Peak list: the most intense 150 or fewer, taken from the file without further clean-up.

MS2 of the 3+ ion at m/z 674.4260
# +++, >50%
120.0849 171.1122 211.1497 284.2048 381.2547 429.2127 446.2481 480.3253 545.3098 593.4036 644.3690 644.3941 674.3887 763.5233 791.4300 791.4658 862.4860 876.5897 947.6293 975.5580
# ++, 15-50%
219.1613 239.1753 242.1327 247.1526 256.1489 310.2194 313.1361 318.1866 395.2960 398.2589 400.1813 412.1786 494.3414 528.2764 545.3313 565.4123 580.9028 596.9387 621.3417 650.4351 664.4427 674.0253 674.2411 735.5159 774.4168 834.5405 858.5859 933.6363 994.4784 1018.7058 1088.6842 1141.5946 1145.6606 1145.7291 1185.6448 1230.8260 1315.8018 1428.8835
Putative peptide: AVLPLVLGLGLLAFVVQNGK, near certain, 99%
Modified residues: none; Explained intensity: 39%; Bond coverage: 12 of 19; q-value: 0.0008; Protein: SAC domain-containing protein (CHLRE_09g388750v5, A0A2K3DDN4); Residues: 591-610; Taxon: Chlamydomonas reinhardtii
Ions assigned: b2+ 171.11, b4+ 381.25, y4-NH3+ 429.21, b5+ 494.34, y5-NH3+ 528.28, y5+ 545.31, a6+ 565.41, b6+ 593.40, y6+ 644.37, a8+ 735.52, b8+ 763.52, y7-NH3+ 774.42, y7+ 791.43, b9-H2O+ 858.59, y8+ 862.49, b9+ 876.59, y9+ 975.56, y11+ 1145.66, b13+ 1230.83, y13+ 1315.80, y14+ 1428.88

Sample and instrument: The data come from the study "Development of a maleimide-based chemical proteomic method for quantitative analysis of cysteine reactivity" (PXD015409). Derived from Chlamydomonas reinhardtii. The study develops a chemical proteomic method that uses the thiol-specific probe N-propargylmaleimide to label reactive cysteines and quantify site-specific cysteine reactivity. The material is wild-type Chlamydomonas reinhardtii cells grown to mid-log phase. Experimental condition: strain: CC-2895 6145c mt-; genotype: wild type; material: cells; medium: Tris-acetate-phosphate (TAP); time: mid-log phase; treatment: N-propargylmaleimide labelling. Proteolysis: trypsin. Instrument of acquisition: TripleTOF 5600.